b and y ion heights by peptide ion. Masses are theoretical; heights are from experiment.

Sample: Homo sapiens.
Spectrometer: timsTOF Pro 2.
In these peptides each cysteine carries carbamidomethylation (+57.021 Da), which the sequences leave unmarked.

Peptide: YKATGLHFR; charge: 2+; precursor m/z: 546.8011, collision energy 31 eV
292.17 42 b2
322.19 26 y2
363.20 5 b3
459.25 24 y3
572.33 20 y4
629.35 24 y5
634.36 6 b6
730.40 23 y6
801.44 100 y7
929.53 39 y8

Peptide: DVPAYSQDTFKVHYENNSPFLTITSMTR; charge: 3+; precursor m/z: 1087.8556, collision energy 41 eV
383.19 100 b4
546.26 44 b5
595.29 15 y5
708.37 13 y6
809.42 13 y7
876.37 32 b8
890.91 55 b15++
1004.96 82 b17++
1048.47 41 b18++
1124.49 31 b10
1166.62 13 y10
1193.60 28 y20++
1315.14 79 y22++
1351.65 17 b12
1358.66 35 y23++
1524.23 13 y26++

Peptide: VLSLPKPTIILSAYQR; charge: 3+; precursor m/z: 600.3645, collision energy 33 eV
213.16 42 b2
300.19 50 b3
303.18 21 y2
466.24 36 y3
537.28 50 y4
581.33 52 y10++
624.31 86 y5
631.91 36 b12++
638.42 8 b6
645.38 17 y11++
693.91 24 y12++
737.39 100 y6
793.97 35 y14++
836.52 27 b8
850.48 52 y7
850.51 8 y15++
949.61 29 b9
1062.69 27 b10
1064.61 41 y9
1161.66 77 y10
1386.81 30 y12

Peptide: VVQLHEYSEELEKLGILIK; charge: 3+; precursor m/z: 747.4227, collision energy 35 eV
327.20 94 b3
656.47 49 y6
664.33 49 b11++
956.48 20 b8
957.53 100 y16++
1021.56 65 y17++
1214.57 75 b10

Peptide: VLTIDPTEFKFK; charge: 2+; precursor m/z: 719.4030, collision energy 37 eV
213.16 59 b2
314.21 87 b3
427.29 91 b4
542.32 27 b5
569.34 94 y4
698.39 14 y5
896.49 13 y7
1011.51 100 y8
1225.65 28 y10

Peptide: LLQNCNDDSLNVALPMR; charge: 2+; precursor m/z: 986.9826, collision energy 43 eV
227.18 61 b2
355.23 98 b3
403.21 78 y3
516.30 96 y4
587.33 100 y5
629.31 41 b5
800.44 22 y7
858.38 50 b7
913.53 41 y8
973.40 43 b8
1000.56 52 y9
1173.52 54 b10
1230.61 22 y11
1457.67 22 b13
1504.69 24 y13
1570.75 48 b14
1618.73 39 y14